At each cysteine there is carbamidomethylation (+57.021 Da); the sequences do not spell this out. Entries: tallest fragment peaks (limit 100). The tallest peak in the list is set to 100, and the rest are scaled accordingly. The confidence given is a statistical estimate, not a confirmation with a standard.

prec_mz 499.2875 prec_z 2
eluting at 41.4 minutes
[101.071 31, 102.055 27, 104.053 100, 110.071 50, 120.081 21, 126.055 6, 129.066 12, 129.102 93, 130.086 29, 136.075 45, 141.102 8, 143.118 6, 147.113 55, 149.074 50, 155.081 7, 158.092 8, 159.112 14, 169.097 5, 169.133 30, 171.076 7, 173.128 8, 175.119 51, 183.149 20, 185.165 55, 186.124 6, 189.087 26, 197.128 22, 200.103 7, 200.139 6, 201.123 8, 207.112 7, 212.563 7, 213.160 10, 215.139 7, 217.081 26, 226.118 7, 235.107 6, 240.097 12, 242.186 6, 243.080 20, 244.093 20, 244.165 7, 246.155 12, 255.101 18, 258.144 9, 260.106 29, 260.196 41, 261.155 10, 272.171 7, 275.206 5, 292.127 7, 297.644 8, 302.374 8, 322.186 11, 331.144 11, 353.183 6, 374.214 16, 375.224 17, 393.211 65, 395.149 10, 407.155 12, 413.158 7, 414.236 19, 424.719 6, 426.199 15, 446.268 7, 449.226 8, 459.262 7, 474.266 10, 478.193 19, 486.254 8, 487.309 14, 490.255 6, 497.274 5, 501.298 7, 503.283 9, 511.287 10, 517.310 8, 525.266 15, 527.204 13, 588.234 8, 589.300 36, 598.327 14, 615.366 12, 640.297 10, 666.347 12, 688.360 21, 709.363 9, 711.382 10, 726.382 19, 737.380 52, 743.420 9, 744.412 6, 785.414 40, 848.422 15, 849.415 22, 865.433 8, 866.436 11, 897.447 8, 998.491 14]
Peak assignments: 147.113 = y1 +K, 261.155 = y2 +N, 474.266 = y4 +NV, 688.360 = y6 +VD, 785.414 = y7 +P, 393.211 = y7(2+), 213.160 = b2 +LV, 129.102 = y1-H2O, 130.086 = y1-NH3, 185.165 = a2
Leading candidate: LVPVDNVNK (secure)
Molecular formula: C44H76N12O14
Backbone bonds with an ion: 5 of 8
Order not fixed by the main ion series: L1-V2, V4-D5, N6-V7

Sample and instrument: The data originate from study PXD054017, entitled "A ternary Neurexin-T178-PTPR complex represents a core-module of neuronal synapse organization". Species in the dataset: Mus musculus and Rattus norvegicus. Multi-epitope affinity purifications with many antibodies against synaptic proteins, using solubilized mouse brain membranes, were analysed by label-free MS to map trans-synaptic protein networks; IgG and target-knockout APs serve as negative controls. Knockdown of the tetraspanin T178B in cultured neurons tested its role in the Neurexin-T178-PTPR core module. The sample: material: brain membrane fraction; treatment: none (input membranes); method: Q Exactive HF-X, HCD top25. enzyme=trypsin. The fragments were produced by HCD.